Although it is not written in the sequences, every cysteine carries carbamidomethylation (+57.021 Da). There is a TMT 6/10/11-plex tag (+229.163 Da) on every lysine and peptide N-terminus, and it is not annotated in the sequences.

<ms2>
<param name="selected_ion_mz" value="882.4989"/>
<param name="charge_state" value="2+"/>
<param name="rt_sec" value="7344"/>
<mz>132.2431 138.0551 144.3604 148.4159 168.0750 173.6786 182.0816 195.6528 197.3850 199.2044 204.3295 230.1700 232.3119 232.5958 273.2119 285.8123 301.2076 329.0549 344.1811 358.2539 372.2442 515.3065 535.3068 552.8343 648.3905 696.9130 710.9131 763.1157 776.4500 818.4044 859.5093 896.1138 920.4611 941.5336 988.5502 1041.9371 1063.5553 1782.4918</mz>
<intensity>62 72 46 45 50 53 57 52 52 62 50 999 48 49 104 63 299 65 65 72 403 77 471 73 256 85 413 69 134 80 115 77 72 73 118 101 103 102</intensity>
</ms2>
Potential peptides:
- AAYLQETGKPLD [99%]
Mods: only the fixed ones
Chemical formula: C74[13C]8H132N16[15N]2O24
Precursor mass error: -2.2 ppm
Intensity explained: 67%
Protein match: Annexin A1 (ANXA1, P04083)
Measured neutral mass: 1762.983 Da
Specificity: one end was not made by the enzyme
Stretches of unproven order: T7-G8, P10-D12
Fragment ions: tag ion at 230.1700, a1 at 273.2119, b1 at 301.2076, y3 at 344.1811, b2 at 372.2442, b3 at 535.3068, b4 at 648.3905, b9²⁺ at 710.9131, b5 at 776.4500, y6 at 859.5093, y7 at 988.5502, b8 at 1063.5553

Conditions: The biological source of the sample is Homo sapiens. The peptides result from digestion with trypsin. Fragmentation: HCD; instrument: Q Exactive.